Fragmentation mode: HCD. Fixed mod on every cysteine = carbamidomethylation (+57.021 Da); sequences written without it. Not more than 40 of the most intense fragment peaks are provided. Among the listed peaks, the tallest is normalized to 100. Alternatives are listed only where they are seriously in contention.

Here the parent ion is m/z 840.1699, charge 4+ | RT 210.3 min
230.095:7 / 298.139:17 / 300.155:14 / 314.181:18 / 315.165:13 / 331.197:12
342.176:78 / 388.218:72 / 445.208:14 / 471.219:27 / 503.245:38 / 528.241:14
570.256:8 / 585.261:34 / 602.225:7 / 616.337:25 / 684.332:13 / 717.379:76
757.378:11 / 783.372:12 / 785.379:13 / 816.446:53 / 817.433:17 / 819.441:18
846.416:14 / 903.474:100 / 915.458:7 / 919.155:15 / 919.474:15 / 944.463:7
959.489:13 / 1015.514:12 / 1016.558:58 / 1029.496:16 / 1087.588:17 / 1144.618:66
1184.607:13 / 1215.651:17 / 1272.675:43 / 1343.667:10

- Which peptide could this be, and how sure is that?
  [Carbamyl]-GAGLEGGVTGNPAEFVVNTSNAGAGALSVTIDGPSK
Reliability: secure, 99%
Could also be: none in contention

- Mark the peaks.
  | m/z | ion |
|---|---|
| 903.474 | y9 |
| 342.176 | b4 |
| 717.379 | y7 |
| 388.218 | y4 |
| 1144.618 | y12 |
| 1016.558 | y10 |
| 816.446 | y8 |
| 1272.675 | y14 |
| 503.245 | y5 |
| 585.261 | b7 |
| 471.219 | b5 |
| 616.337 | y6 |
| 314.181 | a4 |
| 298.139 | int PAE |
| 1087.588 | y11 |
| 1215.651 | y13 |
| 528.241 | b6 |
| 445.208 | int PAEF |
| 300.155 | y6-NH3++ |
| 684.332 | b8 |
| 315.165 | int VNT |
| 785.379 | b9 |
| 331.197 | y3 |
| 757.378 | a9 |

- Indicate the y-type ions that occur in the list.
  y3, y4, y5, y6, y7, y8, y9, y10, y11, y12, y13 and y14.

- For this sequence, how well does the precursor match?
  The calculated m/z is 840.1694, so the error is +0.6 ppm.

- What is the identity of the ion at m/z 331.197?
  The signal at m/z 331.197 corresponds to y3, namely the last 3 residues (PSK), charge 1+.

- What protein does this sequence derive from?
  Filamin-A (FLNA, P21333), residues 2436 to 2471.